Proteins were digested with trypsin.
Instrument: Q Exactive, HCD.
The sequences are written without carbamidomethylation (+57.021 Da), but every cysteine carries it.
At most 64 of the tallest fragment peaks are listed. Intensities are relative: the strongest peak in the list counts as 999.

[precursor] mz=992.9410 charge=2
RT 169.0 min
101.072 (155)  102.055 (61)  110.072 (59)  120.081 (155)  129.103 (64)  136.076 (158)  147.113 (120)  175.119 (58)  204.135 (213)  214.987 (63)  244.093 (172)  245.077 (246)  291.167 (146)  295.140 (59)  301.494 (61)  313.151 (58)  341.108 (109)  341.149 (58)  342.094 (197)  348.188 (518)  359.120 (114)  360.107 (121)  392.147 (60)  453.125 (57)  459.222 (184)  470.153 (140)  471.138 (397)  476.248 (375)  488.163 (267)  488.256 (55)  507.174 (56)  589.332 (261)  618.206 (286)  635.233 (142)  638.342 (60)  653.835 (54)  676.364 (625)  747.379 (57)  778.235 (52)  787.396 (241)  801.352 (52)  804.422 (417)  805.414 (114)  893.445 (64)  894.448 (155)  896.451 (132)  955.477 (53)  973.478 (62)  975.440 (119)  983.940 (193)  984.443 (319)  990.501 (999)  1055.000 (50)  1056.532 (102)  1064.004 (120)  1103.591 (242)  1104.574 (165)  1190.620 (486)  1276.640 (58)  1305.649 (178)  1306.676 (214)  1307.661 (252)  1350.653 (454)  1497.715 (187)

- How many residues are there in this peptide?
  Residues: 17.

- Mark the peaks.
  {"y1": 147.113, "y2": 204.135, "y3": 291.167, "y4": 348.188, "y5": 476.248, "y6": 589.332, "y7": 676.364, "y8": 804.422, "y9": 990.501, "y10": 1103.591, "y11": 1190.620, "y12": 1350.653, "y13": 1497.715, "b2": 244.093, "b3": 359.120, "b4": 488.163, "b5": 635.233, "y1-H2O": 129.103, "y5-NH3": 459.222, "y8-NH3": 787.396, "y9-NH3": 973.478, "b3-H2O": 341.108, "b3-NH3": 342.094, "b4-H2O": 470.153, "b4-NH3": 471.138, "b5-NH3": 618.206, "b6-NH3": 778.235, "a1": 101.072, "parent-H2O^2": 983.940, "internal DE": 245.077, "internal DDE": 360.107, "internal DEF": 392.147, "internal DDEF": 507.174, "immonium E": 102.055, "immonium F": 120.081, "parent-H2O^2 iso1": 984.443}

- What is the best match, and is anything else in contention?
  QDDEFCSIWQSLQGSGK
Confidence: 99%

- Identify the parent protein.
  5'-3' exoribonuclease 1 (XRN1, A0A8V0YLM3, Gallus gallus), residues 1268 to 1284.

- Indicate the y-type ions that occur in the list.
  y1, y2, y3, y4, y5, y6, y7, y8, y9, y10, y11, y12 and y13.

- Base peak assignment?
  Identity of m/z 990.501: y9 - the last 9 residues (WQSLQGSGK), charge 1+.